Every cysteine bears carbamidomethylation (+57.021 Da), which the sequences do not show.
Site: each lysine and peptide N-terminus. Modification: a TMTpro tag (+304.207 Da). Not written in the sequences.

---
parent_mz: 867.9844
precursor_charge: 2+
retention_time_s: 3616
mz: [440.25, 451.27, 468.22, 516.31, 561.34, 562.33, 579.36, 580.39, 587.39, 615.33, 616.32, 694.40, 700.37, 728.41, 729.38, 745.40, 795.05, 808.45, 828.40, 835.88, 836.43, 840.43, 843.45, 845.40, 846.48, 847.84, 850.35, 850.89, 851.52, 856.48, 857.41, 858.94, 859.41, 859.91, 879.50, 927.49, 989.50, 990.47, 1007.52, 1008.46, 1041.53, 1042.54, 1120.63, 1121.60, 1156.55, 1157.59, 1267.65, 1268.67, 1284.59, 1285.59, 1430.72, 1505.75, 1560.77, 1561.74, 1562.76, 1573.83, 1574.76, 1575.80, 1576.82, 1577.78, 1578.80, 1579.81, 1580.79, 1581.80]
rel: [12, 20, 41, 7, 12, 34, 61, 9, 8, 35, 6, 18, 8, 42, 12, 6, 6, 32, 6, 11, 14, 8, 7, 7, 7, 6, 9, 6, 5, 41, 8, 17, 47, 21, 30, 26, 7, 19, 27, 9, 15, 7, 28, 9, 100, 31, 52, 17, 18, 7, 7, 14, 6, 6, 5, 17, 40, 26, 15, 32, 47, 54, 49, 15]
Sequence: YFLQANDQK, probability 0.99
PTMs: only the fixed ones
Calculated monoisotopic mass: 1733.9598 Da
Precursor mass error: -3.2 ppm
Bonds covered: 8 of 8
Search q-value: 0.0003
Protein: Pleckstrin homology domain-containing family A member 2 (PLEKHA2, Q9HB19)
Location: 91-99
Assignments:
m/z 440.25: a1
m/z 451.27: y1
m/z 468.22: b1
m/z 561.34: y2-H2O
m/z 562.33: y2-NH3
m/z 579.36: y2
m/z 580.39: y2 iso1
m/z 587.39: a2
m/z 615.33: b2
m/z 616.32: b2 iso1
m/z 694.40: y3
m/z 700.37: a3
m/z 728.41: b3
m/z 729.38: b3 iso1
m/z 808.45: y4
m/z 828.40: a4
m/z 856.48: b4
m/z 857.41: b4 iso1
m/z 858.94: parent-H2O++
m/z 859.91: parent-NH3++
m/z 879.50: y5
m/z 927.49: b5
m/z 989.50: y6-H2O
m/z 990.47: y6-NH3
m/z 1007.52: y6
m/z 1008.46: y6 iso1
m/z 1041.53: b6
m/z 1042.54: b6 iso1
m/z 1120.63: y7
m/z 1121.60: y7 iso1
m/z 1156.55: b7
m/z 1157.59: b7 iso1
m/z 1267.65: y8
m/z 1268.67: y8 iso1
m/z 1284.59: b8
m/z 1285.59: b8 iso1

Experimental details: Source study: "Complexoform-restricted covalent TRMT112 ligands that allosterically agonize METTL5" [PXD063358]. The sample was taken from Homo sapiens. The sample: strain: Ramos; material: cells; extract: streptavidin enrichment of probe-labelled proteins (protein-directed ABPP); method: TMT multiplex, MS3, Orbitrap; multiplexed conditions: DMSO or competitors FWG-1A, FWG-1B, FWG-2A, FWG-2B (50 µM, 3 h) followed by alkyne probes FWG-3A, FWG-3B, FWG-4A, FWG-4B (10 µM, 1 h); fraction: 09. Protease for the digest: trypsin. Fragmentation | CID. Fragment masses are of low resolution, good to about 0.5 m/z.